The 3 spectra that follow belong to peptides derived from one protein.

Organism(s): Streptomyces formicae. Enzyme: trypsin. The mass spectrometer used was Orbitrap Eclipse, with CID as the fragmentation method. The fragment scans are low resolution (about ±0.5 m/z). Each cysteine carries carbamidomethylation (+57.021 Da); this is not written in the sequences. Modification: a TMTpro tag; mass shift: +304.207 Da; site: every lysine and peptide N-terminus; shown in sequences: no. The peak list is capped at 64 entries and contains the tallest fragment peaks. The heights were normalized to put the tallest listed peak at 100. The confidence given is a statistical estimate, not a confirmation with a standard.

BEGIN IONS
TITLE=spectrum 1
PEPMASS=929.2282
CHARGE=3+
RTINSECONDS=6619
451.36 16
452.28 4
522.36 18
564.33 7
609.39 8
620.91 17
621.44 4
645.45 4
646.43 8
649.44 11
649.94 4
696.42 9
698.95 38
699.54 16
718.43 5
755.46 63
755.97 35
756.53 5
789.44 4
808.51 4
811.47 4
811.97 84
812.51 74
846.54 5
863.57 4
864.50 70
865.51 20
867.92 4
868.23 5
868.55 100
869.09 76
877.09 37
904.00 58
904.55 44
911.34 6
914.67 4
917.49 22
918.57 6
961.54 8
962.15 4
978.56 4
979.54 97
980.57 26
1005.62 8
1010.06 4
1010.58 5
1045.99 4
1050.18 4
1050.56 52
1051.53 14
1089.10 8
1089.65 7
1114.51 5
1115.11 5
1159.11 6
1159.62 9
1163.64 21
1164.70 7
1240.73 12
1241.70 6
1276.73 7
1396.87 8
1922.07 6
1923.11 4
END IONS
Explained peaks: 451.36 y1, 522.36 y2, 609.39 y3, 696.42 y4, 864.50 y6, 979.54 y7, 1050.56 y8, 1163.64 y9, 1276.73 y10, 718.43 b5, 789.44 b6, 917.49 b7, 1240.73 b10, 620.91 b10²⁺, 649.44 b11²⁺, 1396.87 b12, 698.95 b12²⁺, 755.46 b13²⁺, 811.97 b14²⁺, 868.55 b15²⁺, 904.00 b16²⁺, 1922.07 b17, 1010.06 b18²⁺, 1089.10 b20²⁺, 846.54 y6-H2O, 1159.11 b22-H2O²⁺, 452.28 y1 isotope, 865.51 y6 isotope, 918.57 b7 isotope, 980.57 y7 isotope, 1051.53 y8 isotope, 1164.70 y9 isotope, 1241.70 b10 isotope, 1923.11 b17 isotope
Call: GAATLAQPLIGVLLIADPASSAK
Probability: 99%

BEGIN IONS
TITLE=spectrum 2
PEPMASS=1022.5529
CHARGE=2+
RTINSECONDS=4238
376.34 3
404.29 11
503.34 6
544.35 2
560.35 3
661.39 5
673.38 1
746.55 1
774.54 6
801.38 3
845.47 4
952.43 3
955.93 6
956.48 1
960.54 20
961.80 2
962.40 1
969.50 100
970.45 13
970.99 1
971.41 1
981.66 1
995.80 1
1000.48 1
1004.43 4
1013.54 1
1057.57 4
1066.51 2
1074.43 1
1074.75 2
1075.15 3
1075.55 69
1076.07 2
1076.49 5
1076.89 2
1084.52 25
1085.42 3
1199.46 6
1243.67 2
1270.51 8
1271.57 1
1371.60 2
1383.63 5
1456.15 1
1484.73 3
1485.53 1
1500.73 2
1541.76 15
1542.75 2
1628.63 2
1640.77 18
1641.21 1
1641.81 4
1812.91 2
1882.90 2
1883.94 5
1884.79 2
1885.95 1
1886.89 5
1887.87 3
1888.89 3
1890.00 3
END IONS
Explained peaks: 544.35 y5, 673.38 y6, 801.38 y8, 969.50 y10, 1084.52 y11, 1199.46 y12, 1270.51 y13, 1383.63 y14, 1484.73 y15, 1541.76 y16, 1640.77 y17, 404.29 b1, 503.34 b2, 560.35 b3, 661.39 b4, 774.54 b5, 845.47 b6, 960.54 b7, 1075.55 b8, 1243.67 b10, 1500.73 b13, 1812.91 b16, 952.43 y10-NH3, 1066.51 y11-H2O, 1057.57 b8-H2O, 376.34 a1, 970.45 y10 isotope, 1085.42 y11 isotope, 1271.57 y13 isotope, 1485.53 y15 isotope, 1542.75 y16 isotope
Call: VVGTLADDPAGAEQLAGR
Probability: 99%

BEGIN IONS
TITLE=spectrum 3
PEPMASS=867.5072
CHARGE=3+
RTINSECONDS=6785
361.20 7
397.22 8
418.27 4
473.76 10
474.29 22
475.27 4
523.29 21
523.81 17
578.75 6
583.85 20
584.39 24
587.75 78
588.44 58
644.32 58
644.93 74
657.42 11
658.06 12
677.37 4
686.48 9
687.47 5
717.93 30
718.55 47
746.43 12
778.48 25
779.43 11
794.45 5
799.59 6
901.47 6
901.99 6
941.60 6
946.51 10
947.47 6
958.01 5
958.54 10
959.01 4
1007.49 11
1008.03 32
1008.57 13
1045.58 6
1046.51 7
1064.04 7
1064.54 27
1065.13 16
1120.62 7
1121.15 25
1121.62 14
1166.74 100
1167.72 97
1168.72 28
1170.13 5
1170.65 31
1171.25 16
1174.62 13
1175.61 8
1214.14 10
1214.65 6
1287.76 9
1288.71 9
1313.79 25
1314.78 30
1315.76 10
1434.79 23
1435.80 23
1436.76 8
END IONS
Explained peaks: 361.20 y3, 474.29 y4, 686.48 y6, 799.59 y7, 941.60 y9, 1166.74 y11, 583.85 y11²⁺, 1313.79 y12, 657.42 y12²⁺, 418.27 b1, 677.37 b4, 946.51 b7, 473.76 b7²⁺, 1045.58 b8, 523.29 b8²⁺, 1174.62 b9, 1287.76 b10, 644.32 b10²⁺, 1434.79 b11, 717.93 b11²⁺, 901.47 b15²⁺, 958.01 b16²⁺, 1008.03 b17²⁺, 1064.54 b18²⁺, 1121.15 b19²⁺, 1170.65 b20²⁺, 1214.14 b21²⁺, 778.48 b5 or y14²⁺, 475.27 y4 isotope, 687.47 y6 isotope, 947.47 b7 isotope, 1175.61 b9 isotope, 1435.80 b11 isotope
Call: ISGDTPAVELFPQAALVLLVSR
Probability: 99%

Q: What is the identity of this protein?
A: Uncharacterized protein (KY5_4675, A0A291QE07).

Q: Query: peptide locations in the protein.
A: ISGDTPAVELFPQAALVLLVSR (133-154), GAATLAQPLIGVLLIADPASSAK (180-202), VVGTLADDPAGAEQLAGR (220-237).

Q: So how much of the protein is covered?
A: covered=63; length=275 residues; coverage=23%